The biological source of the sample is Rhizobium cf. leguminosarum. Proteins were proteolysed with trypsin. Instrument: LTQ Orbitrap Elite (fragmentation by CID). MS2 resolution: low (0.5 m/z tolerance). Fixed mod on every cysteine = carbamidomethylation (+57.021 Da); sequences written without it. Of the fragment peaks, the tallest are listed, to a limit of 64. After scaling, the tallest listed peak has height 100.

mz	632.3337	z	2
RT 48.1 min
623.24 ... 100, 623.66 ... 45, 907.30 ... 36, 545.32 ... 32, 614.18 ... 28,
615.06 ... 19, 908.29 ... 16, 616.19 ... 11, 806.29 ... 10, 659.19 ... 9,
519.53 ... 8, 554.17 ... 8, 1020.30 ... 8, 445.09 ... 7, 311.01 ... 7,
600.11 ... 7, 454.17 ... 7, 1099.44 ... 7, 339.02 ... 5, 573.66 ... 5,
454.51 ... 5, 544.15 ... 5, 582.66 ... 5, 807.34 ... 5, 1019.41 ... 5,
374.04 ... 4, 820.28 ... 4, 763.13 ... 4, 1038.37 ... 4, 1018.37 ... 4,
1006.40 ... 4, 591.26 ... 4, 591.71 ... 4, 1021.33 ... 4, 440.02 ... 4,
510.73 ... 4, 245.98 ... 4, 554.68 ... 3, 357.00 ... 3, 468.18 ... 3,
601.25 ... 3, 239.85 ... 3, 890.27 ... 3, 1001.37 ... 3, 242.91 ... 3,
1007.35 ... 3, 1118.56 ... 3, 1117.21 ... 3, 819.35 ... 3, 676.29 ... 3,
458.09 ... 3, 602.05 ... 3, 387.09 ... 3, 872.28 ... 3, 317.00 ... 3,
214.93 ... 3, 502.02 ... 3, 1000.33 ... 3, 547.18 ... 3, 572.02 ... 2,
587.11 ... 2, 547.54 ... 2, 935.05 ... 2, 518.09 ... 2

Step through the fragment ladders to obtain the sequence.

Precursor (2+) at m/z 632.3337: neutral mass 1262.653 Da.

The y series goes from the C-terminus, and its starting value is water plus a proton (19.018):
y2 245.98: +226.96 = possibly A + R, or K/Q + V, or L/I + N
y3 317.00: +71.02 = A
y4 374.04: +57.04 = G
y5 445.09: +71.05 = A
y6 544.15: +99.06 = V
y7 659.19: +115.04 = D
y8 806.29: +147.10 = maybe F, or M(+15.99)
y9 907.30: +101.01 = T
y10 1006.40: +99.10 = V
From the final y ion to the full peptide (MH+): 257.26 = possibly A + W, or C(+57.02) + P, or E + K/Q, or R + T

b ions: N-terminus first, starting mass one proton (1.007):
b? 458.09: +457.08 = residues left unassigned
b? 819.35: +361.26 = residues left unassigned
b? 1018.37: +199.02 = possibly A + K/Q
End of the b ladder to MH+ - H2O: 227.28 = possibly A + R, or K/Q + V, or L/I + N

These singly charged ions give only part of the sequence: <257.26>VT<147.10>DVAGA<226.96>.

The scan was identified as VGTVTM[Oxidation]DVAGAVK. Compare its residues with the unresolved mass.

257.26 Da is VGT, whose residues add up to 257.138.
147.10 Da is M[Oxidation], whose residues add up to 147.035.
226.96 Da is VK, whose residues add up to 227.163.
Its calculated mass is 1262.654 Da, and the precursor gives 1262.653.

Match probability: 0.99
Interpreted peaks:
y2: 245.98
y3: 317.00
b4-18: 339.02
y4: 374.04
b5-18: 440.02
y5: 445.09
b5: 458.09
y6: 544.15
y11-18(2+): 545.32
y11(2+): 554.17
y12(2+): 582.66
b6-18: 587.11
p-18(2+): 623.24
y7: 659.19
y8: 806.29
y8 iso1: 807.34
b8: 819.35
b9-18: 872.28
y9: 907.30
y9 iso1: 908.29
b11-18: 1000.33
y10: 1006.40
y10 iso1: 1007.35
b11: 1018.37
b12-18: 1099.44